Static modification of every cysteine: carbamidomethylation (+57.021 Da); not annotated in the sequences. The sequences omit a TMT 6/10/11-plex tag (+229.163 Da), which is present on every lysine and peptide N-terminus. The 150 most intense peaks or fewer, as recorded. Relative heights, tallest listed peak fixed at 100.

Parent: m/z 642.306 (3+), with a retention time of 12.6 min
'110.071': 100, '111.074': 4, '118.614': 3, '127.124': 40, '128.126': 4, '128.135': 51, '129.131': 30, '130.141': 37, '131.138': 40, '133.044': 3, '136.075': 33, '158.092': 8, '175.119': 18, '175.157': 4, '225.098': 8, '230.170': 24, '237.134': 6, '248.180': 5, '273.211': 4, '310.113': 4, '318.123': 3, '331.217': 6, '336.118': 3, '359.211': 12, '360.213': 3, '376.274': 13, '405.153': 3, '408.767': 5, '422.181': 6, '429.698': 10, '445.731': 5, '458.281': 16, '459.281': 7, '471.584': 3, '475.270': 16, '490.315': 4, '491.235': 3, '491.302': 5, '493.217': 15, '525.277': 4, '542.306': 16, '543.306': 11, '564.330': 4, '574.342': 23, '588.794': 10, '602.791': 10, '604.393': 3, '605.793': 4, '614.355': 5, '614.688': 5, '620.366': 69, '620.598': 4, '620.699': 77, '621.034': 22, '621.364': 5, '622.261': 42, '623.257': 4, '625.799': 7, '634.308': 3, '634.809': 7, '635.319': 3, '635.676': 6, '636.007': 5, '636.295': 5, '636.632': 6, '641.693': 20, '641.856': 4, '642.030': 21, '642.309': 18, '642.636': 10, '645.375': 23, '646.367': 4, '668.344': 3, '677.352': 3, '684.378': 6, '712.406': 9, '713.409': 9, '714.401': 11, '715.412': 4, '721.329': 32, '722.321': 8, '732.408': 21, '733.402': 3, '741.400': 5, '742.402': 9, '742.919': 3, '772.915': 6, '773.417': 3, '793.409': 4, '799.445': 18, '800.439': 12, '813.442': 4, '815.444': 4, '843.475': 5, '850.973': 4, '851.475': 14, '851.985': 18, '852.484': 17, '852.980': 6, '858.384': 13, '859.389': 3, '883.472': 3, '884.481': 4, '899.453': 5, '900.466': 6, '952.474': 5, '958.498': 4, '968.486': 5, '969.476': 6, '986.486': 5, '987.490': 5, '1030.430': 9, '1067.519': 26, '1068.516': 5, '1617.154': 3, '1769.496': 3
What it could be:
1. ASSVASYGN[Deamidated]HVEASCR | secure, 98%
PTMs: deamidation on N9; Chemical formula: C76[13C]4H126N23[15N]O29S; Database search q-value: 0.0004; Precursor neutral mass: 1923.896 Da; Residues the ladder does not order: A1-S3, G8-N9, S14-C15
Matched peaks:
Imm-H	110.07
Imm-H isotope	111.07
reporter	127.12
reporter	128.13
reporter	128.14
reporter	129.13
reporter	130.14
reporter	131.14
Imm-C(cam)	133.04
Imm-Y	136.08
y1-NH3	158.09
y1	175.12
cleaved tag	230.17
int. HV	237.13
a1	273.21
int. GN[Deamidated]H	310.11
y2-NH3	318.12
int. YGN[Deamidated]	336.12
y3-NH3	405.15
y3	422.18
y7^2+	429.70
b3	475.27
y4	493.22
b4	574.34
b10^2+	602.79
y5	622.26
precursor-H2O^3+	636.30
precursor-H2O^3+ isotope	636.63
b5	645.38
b6-H2O	714.40
y6	721.33
b6	732.41
y7	858.38
y7 isotope	859.39
y9	1030.43
b9	1067.52
b9 isotope	1068.52

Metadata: The analysed material came from Gallus gallus. Sample details: strain: specific-pathogen-free chicken; material: bursa of Fabricius; fraction: 5. The proteins had been digested by trypsin. The instrument was Q Exactive Plus, and the fragmentation method was HCD.